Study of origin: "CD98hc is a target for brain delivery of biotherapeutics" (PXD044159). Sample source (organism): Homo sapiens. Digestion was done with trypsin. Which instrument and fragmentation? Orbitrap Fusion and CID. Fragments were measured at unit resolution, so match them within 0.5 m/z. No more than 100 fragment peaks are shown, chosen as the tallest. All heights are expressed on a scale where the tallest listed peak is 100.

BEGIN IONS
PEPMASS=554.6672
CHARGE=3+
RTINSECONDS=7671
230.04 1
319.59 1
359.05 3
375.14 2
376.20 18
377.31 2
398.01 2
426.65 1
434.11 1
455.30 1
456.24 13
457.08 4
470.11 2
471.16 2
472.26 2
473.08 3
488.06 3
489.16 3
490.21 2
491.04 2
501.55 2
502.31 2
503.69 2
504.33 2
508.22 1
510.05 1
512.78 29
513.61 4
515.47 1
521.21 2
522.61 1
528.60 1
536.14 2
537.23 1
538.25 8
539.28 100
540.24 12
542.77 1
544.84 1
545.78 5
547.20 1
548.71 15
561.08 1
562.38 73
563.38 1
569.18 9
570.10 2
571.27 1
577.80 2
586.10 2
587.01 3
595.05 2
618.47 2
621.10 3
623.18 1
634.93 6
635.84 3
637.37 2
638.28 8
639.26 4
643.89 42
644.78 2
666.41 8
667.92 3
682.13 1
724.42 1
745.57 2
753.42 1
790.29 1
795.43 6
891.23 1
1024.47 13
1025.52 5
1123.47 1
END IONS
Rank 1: (+229.16)-LLPIENDVYK(+229.16), high
PTMs: a TMT 6/10/11-plex tag on the N-terminus and a TMT 6/10/11-plex tag on K10 | Explained intensity: 76% | Bond coverage: 6 of 9 | Protein match: Syntaxin-binding protein 1 (STXBP1, P61764) | Protein positions: 256-265 | Taxon: Homo sapiens | Measured neutral mass: 1660.980 Da | Order taken from the database: L1-L2, P3-I4, N6-D7
Labelled peaks:
376.20: y1
377.31: y1+i
456.24: b2
457.08: b2+i
503.69: b7-18^2
512.78: b7^2
539.28: y2
540.24: y2+i
548.71: prec-18^3
562.38: b8^2
634.93: b9-18^2
638.28: y3
639.26: y3+i
643.89: b9^2
666.41: b4
795.43: b5
1024.47: b7
1025.52: b7+i